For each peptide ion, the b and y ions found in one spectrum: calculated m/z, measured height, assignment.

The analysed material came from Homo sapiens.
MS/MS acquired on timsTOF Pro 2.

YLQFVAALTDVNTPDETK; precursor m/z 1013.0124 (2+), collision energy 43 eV
248.160 55 y2
277.155 50 b2
377.203 10 y3
405.213 74 b3
492.230 20 y4
552.282 45 b4
589.283 73 y5
651.350 100 b5
690.330 23 y6
722.387 45 b6
793.424 45 b7
804.373 60 y7
903.442 23 y8
906.508 23 b8
1007.556 21 b9
1018.469 44 y9
1119.516 24 y10
1232.600 10 y11
1303.638 23 y12

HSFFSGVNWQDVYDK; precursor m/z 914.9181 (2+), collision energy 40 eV
225.098 51 b2
372.167 80 b3
425.203 96 y3
519.235 22 b4
524.271 100 y4
606.267 82 b5
639.298 75 y5
663.289 22 b6
762.357 41 b7
767.357 82 y6
876.400 43 b8
953.436 57 y7
1062.479 20 b9
1067.479 20 y8
1305.565 45 b11
1457.670 43 y12

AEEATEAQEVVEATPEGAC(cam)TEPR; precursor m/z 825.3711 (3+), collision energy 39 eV
272.172 80 y2
330.130 20 b3
401.167 63 b4
502.214 20 b5
502.262 80 y4
508.727 48 y9++
559.251 78 y10++
631.257 63 b6
662.293 37 y5
702.294 17 b7
790.351 35 y7
919.394 45 y8
959.395 33 b9
1016.447 100 y9
1058.464 42 b10
1117.494 18 y10

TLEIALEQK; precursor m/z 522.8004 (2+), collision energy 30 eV
215.139 52 b2
275.171 87 y2
404.214 42 y3
517.298 81 y4
588.335 100 y5
701.419 50 y6
830.462 48 y7
943.546 23 y8

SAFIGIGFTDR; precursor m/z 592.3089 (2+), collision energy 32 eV
306.145 76 b3
476.250 29 b5
538.262 21 y4
589.334 78 b6
595.283 71 y5
708.367 91 y6
765.389 100 y7
878.473 62 y8

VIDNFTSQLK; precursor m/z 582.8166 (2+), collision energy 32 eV
260.197 31 y2
328.187 36 b3
388.255 100 y3
442.230 23 b4
475.287 49 y4
576.335 61 y5
690.346 20 b6
723.404 42 y6
837.446 33 y7
952.473 50 y8
1065.557 17 y9

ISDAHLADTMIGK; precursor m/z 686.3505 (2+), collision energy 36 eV
316.150 39 b3
317.218 42 y3
387.187 23 b4
448.259 28 y4
524.246 100 b5
549.307 11 y5
637.330 47 b6
664.333 38 y6
708.367 22 b7
735.371 32 y7
823.394 58 b8
848.455 38 y8
924.442 10 b9
985.514 25 y9
1055.483 9 b10

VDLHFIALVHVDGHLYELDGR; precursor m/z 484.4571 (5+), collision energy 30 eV
232.140 10 y2
347.167 32 y3
460.251 100 y4
589.294 22 y5
612.314 27 b5
725.398 21 b6
752.357 33 y6
865.441 51 y7
1059.522 39 y9

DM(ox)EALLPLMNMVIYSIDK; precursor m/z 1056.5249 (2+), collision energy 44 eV
375.224 45 y3
392.112 89 b3
463.149 44 b4
576.233 100 b5
625.319 65 y5
689.317 84 b6

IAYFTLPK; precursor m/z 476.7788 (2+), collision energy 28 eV
244.166 44 y2
458.297 100 y4
605.366 76 y5
709.392 59 b6
768.429 92 y6
839.466 83 y7

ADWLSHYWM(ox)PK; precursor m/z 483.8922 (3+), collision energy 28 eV
391.201 39 y3
439.205 39 y6++
482.721 100 y7++
486.235 38 b4
539.263 45 y8++
577.280 28 y4
632.303 82 y9++
740.344 33 y5
877.403 25 y6
964.435 31 y7
1077.519 38 y8

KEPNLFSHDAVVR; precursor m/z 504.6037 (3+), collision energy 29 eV
258.145 21 b2
280.164 26 y5++
348.693 41 y6++
373.256 42 y3
392.209 37 y7++
444.293 45 y4
465.743 30 y8++
469.241 7 b4
477.246 30 b8++
522.285 32 y9++
534.759 7 b9++
559.320 27 y5
570.278 32 b10++
579.307 7 y10++
582.325 68 b5
619.812 41 b11++
627.833 100 y11++
669.346 17 b12++
692.354 37 y12++
696.379 43 y6
729.393 17 b6
783.411 67 y7
816.425 28 b7
930.479 43 y8
1043.563 30 y9
1157.606 23 y10

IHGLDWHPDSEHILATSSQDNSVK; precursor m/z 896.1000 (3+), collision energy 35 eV
447.256 14 y4
536.283 23 b5
644.291 100 b11++
690.342 58 y6
712.821 69 b12++
769.363 52 b13++
825.905 81 b14++
859.421 24 b7
861.423 26 b15++
864.406 43 y8
911.947 49 b16++
914.440 44 y17++
1036.491 41 y10
1218.575 45 y22++